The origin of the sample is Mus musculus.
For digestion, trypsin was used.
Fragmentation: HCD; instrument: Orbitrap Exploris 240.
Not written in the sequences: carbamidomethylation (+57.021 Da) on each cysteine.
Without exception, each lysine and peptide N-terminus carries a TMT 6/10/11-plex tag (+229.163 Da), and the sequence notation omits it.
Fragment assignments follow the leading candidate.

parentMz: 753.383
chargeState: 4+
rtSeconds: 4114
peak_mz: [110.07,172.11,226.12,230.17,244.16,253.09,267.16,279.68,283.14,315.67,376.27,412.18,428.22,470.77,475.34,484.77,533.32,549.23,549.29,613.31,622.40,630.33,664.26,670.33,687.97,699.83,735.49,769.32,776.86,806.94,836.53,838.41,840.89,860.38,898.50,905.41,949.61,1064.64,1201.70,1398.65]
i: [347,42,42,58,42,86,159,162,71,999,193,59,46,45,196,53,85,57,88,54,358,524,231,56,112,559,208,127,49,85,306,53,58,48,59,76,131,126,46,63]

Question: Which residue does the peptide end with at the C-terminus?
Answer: Lysine [K].

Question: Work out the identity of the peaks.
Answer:
376.27  y1 +K
475.34  y2 +V
622.40  y3 +F
735.49  y4 +L
836.53  y5 +T
949.61  y6 +I
1064.64  y7 +D
1201.70  y8 +H
806.94  y12²⁺
630.33  b3 +REN(deam)
315.67  b3²⁺
428.22  b6²⁺ +GPA
484.77  b7²⁺ +L
549.29  b8²⁺ +E
1398.65  b11 +EGD
699.83  b11²⁺
776.86  b13²⁺ +PG
840.89  b14²⁺ +Q
905.41  b15²⁺ +E
687.97  b17³⁺ +HD
613.31  b3-NH3
670.33  b4-NH3
838.41  b6-NH3
226.12  internal GPA
253.09  internal HD
283.14  internal PGQ
412.18  internal PGQE
549.23  internal PGQEH
664.26  internal PGQEHD
110.07  H immonium
230.17  intact tag

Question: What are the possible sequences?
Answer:
1) REN(deam)GPALEEGDPGQEHDITLFVK, near certain

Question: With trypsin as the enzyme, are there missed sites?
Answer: Cleavage was missed after R1, for a total of 1.